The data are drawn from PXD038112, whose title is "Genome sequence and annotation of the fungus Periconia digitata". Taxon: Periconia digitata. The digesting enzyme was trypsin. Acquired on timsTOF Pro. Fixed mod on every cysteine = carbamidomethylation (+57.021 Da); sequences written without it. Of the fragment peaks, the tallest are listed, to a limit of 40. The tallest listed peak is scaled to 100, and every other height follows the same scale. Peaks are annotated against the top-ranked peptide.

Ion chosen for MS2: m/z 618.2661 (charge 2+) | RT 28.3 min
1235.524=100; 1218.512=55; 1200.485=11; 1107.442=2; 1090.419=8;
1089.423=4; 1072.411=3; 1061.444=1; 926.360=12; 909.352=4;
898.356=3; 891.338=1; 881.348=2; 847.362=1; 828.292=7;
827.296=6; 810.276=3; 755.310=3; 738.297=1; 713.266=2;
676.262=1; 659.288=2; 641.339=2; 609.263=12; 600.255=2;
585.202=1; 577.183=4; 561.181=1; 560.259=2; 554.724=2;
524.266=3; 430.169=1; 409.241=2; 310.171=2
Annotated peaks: y2+ +YK at 310.171; y3+ +V at 409.241; y4+ +D(+52.91) at 577.183; y5+ +V at 676.262; b7+ at 827.296; b8+ +V at 926.360; b9+ +Y at 1089.423; b4-NH3+ at 430.169; b6-H2O+ at 641.339; b7-NH3+ at 810.276; b9-NH3+ at 1072.411; precursor-H2O++ at 609.263; precursor+ at 1235.524
Hits:
1. QFNGLVDVYK + an iron(III) ion in place of three protons (+52.911 Da) (site open), good
Source protein: ADP/ATP translocase (PDIGIT_LOCUS3987, A0A9W4U8G7)
Location: 161-170
Species: Periconia digitata
Neutral mass: 1234.518 Da